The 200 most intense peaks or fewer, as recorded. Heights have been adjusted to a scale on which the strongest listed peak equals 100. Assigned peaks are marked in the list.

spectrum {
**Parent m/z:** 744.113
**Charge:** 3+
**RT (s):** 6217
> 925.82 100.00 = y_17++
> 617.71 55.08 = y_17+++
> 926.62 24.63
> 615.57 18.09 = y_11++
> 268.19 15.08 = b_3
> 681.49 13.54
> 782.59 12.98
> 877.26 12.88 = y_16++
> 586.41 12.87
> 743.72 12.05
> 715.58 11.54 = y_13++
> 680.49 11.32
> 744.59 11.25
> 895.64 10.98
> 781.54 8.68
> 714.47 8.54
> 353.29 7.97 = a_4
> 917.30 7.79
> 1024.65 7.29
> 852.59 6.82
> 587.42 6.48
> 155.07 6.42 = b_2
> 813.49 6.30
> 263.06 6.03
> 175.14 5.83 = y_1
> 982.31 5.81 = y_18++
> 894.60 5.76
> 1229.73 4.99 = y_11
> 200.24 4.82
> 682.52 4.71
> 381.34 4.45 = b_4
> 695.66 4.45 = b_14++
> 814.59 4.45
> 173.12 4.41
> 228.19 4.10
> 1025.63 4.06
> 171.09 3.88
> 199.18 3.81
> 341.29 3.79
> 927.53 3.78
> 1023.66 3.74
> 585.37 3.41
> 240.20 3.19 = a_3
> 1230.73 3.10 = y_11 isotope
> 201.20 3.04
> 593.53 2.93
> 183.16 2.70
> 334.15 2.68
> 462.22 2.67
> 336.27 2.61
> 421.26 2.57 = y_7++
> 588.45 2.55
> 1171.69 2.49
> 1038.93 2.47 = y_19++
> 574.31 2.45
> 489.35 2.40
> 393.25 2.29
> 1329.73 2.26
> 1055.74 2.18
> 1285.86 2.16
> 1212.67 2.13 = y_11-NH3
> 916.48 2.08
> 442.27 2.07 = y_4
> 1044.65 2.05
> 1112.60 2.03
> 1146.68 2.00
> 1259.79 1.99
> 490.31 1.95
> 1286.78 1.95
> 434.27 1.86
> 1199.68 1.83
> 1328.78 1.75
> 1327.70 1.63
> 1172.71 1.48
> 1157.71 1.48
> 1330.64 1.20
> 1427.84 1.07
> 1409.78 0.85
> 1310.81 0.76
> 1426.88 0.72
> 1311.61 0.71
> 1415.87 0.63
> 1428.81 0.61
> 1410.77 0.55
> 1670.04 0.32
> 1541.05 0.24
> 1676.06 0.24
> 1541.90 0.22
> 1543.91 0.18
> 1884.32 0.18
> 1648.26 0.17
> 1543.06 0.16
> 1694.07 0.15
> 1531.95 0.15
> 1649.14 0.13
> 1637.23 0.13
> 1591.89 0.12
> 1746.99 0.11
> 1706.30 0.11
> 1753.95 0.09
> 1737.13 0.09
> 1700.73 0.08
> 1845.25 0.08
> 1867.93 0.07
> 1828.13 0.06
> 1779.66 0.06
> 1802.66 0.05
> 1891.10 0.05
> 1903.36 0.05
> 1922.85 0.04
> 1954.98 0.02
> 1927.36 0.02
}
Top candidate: GPLIPPLLSLPPPPWGRGPIR
Chance of being right: 90%
Molecular formula: C108H172N28O23; Share of listed intensity explained: 48%; Neutral mass: 2229.317 Da; Order not fixed by the main ion series: G1-P2, P6-L8, S9-L10, W15-R17, G18-I20

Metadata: Organism of origin: Homo sapiens. Sample details: strain: HEK293T; material: cells; extract: GFP-Trap immunoprecipitate, on-bead tryptic digest. Enzyme: trypsin. Instrument: Orbitrap Fusion (fragmentation by HCD). Fragment tolerance: 0.5 m/z.